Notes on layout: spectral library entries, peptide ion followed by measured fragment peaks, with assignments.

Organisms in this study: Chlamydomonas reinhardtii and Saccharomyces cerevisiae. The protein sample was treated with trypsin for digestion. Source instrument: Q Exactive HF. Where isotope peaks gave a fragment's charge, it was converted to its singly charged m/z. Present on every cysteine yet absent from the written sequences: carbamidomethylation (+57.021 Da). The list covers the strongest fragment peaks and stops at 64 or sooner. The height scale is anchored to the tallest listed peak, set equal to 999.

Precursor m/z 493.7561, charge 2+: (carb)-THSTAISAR
70.066;89
72.081;366
84.045;50
84.081;252
86.097;176 <imm L/I>
102.055;51
103.021;40
103.039;68
110.072;609 <imm H>
112.087;41 <imm R-NH3>
117.103;41
122.081;154
128.082;50
129.066;41
129.102;413
130.086;101
134.993;41
136.076;125
143.118;57
147.076;63
147.113;152
152.071;40
158.093;58 <y(1)-NH3>
159.077;48 <internal-SA>
160.042;44
166.061;69
167.093;59
171.113;40
173.128;101 <internal-IS-CO>
175.071;46
175.120;247 <y(1)>
178.052;90
195.088;102
201.123;39 <internal-IS>
210.025;106
211.119;115
222.087;56
225.098;123 <internal-HS>
237.098;71
239.114;449
242.113;42
264.109;159 <b(2)-H2O>
265.092;48
282.117;212 <b(2)>
308.134;38 <internal-HST-H2O>
316.161;78 <y(3)-NH3>
326.145;44 <internal-HST>
333.187;75 <y(3)>
369.152;65 <b(3)>
418.230;132
446.272;73 <y(4)>
484.748;40 <precursor-H2O++>
517.308;174 <y(5)>
552.276;42
618.356;455 <y(6)>
669.363;46
687.374;91 <y(7)-H2O>
705.388;999 <y(7)>
824.435;205 <y(8)-H2O>
842.448;301 <y(8)>
925.487;143
943.494;168
951.462;63
969.488;103
Conf.: very likely

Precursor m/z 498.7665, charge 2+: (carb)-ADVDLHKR
70.066;270
72.081;675 <imm V>
74.061;97
84.045;100
84.081;404 <imm K-NH3>
86.097;601 <imm L/I>
87.056;146 <a(1)>
102.055;147
103.039;204
110.072;268 <imm H>
115.050;330 <b(1)>
120.081;89
122.081;602
129.066;83
129.102;538
130.086;106
134.045;96
135.048;467
136.076;569
147.113;197
152.071;72
159.077;96
169.134;171
171.113;79
175.119;783 <y(1)>
187.072;172
187.108;127
189.087;78
201.124;88
205.082;104
210.025;281
215.103;123
230.078;296 <b(2)>
233.132;376
235.144;418
240.135;74
251.138;150
261.128;139
263.136;104
266.161;91
277.182;134 <y(4)++>
283.118;104
284.171;81
303.214;192 <y(2)>
330.131;93 <internal-DVD>
401.170;130
414.234;84
418.205;130
440.273;442 <y(3)>
486.221;82
489.245;140
511.289;116
549.287;135
553.358;430 <y(4)>
560.315;167
583.275;104
649.275;116
668.384;999 <y(5)>
734.333;148
736.306;326
767.453;644 <y(6)>
882.479;264 <y(7)>
953.516;473
979.494;193
Conf.: very likely